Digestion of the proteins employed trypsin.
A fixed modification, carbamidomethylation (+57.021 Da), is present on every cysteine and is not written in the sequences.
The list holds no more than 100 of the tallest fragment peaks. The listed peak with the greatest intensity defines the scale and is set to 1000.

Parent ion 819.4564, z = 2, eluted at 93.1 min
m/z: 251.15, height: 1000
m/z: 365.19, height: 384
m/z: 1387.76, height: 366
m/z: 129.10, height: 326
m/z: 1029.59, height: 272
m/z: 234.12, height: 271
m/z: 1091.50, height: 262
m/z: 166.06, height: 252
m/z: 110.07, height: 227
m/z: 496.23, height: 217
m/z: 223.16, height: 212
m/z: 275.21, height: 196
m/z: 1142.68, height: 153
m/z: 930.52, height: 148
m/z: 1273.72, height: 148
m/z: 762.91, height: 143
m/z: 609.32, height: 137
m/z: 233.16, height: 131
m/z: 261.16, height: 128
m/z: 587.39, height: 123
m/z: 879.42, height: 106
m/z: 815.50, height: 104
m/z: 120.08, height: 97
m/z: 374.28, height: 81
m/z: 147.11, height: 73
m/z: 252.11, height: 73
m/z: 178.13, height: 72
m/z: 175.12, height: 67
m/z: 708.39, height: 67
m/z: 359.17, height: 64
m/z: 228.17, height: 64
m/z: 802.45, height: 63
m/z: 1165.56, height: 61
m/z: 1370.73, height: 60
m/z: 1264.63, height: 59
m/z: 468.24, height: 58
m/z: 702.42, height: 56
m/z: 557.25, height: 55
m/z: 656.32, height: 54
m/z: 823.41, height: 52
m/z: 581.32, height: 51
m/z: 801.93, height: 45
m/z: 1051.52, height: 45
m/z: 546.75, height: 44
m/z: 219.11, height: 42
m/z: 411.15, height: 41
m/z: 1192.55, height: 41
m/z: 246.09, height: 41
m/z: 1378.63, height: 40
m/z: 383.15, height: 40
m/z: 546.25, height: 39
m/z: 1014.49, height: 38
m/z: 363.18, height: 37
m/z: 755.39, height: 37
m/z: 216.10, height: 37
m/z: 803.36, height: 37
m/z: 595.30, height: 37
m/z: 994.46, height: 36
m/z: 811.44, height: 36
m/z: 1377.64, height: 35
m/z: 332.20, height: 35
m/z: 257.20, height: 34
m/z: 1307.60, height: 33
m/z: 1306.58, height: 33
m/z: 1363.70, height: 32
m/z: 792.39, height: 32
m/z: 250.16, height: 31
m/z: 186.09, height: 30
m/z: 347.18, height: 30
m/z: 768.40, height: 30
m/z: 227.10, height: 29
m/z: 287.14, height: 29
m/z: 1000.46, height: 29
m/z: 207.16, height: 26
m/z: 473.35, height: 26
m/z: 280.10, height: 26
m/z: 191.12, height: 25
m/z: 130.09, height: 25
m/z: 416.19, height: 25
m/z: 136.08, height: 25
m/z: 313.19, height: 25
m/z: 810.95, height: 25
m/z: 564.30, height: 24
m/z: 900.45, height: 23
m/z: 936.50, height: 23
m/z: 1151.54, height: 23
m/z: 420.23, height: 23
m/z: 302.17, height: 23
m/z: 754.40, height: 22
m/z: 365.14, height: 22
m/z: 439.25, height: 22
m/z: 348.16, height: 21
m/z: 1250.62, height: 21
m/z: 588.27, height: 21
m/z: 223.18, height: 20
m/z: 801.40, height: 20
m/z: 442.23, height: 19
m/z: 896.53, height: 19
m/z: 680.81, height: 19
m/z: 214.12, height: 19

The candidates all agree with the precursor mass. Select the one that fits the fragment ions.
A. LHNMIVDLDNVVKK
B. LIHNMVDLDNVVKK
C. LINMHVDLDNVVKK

A
b and y ions matched: 24 for A, 18 for B and 18 for C.

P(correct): 99%
Interpreted peaks:
251.15: b2
365.19: b3
1387.76: y12
129.10: y1-H2O
1029.59: y9
110.07: imm(H)
496.23: b4
223.16: a2
275.21: y2
1142.68: y10
930.52: y8
1273.72: y11
762.91: y13++
609.32: b5
587.39: y5
815.50: y7
374.28: y3
147.11: y1
252.11: int HN
708.39: b6
359.17: int NMI
228.17: int VK
1165.56: b10
1370.73: y12-NH3
1264.63: b11
468.24: a4
702.42: y6
823.41: b7
581.32: a5
1051.52: b9
246.09: int NM
383.15: int HNM
811.44: prec-NH3++ 13C
257.20: y2-H2O
1363.70: b12
347.18: b3-H2O
473.35: y4
130.09: y1-NH3
313.19: int NVV
810.95: prec-NH3++
936.50: b8
754.40: y13-NH3++
348.16: b3-NH3
442.23: int LDNV
214.12: int NV